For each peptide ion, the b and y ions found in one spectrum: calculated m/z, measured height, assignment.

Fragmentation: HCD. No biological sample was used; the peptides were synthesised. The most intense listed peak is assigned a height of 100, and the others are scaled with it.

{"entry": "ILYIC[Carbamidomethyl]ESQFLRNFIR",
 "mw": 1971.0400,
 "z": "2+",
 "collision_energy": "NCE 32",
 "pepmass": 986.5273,
 "masses": [175.119, 227.175, 390.239, 435.271, 549.314, 590.833, 792.396, 873.443, 1797.936],
 "heights": [100, 69, 70, 12, 33, 82, 10, 34, 12],
 "assignment": ["y1", "b2", "b3", "y3", "y4", "y9 2+", "b6", "y13 2+", "b14"]}

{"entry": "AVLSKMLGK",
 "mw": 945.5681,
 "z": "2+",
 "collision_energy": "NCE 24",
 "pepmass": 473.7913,
 "masses": [147.113, 171.113, 204.134, 284.197, 317.218, 371.229, 372.228, 438.273, 448.259, 663.386, 743.448, 800.470],
 "heights": [4, 100, 1, 2, 1, 20, 4, 3, 1, 7, 1, 1],
 "assignment": ["y1", "b2", "y2", "b3", "y3", "b4", "b7 2+", "y8 2+", "y4", "y6", "b7", "b8"]}

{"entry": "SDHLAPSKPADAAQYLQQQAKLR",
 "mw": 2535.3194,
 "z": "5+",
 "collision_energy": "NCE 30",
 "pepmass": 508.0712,
 "masses": [175.119, 244.171, 288.203, 328.870, 340.125, 372.230, 416.298, 436.259, 453.209, 487.335, 492.801, 502.762, 524.246, 560.275, 574.333, 595.794, 615.394, 631.312, 638.362, 639.350, 641.318, 695.341, 743.452, 871.511],
 "heights": [12, 5, 11, 8, 35, 7, 6, 47, 35, 18, 94, 8, 80, 37, 100, 60, 25, 30, 25, 10, 7, 19, 35, 20],
 "assignment": ["y1", "y4 2+", "y2", "y8 3+", "b3", "y6 2+", "y3", "y7 2+", "b4", "y4", "y8 2+", "b10 2+", "b5", "b11 2+", "y9 2+", "b12 2+", "y5", "b13 2+", "y10 2+", "y17 3+", "b18 3+", "b14 2+", "y6", "y7"]}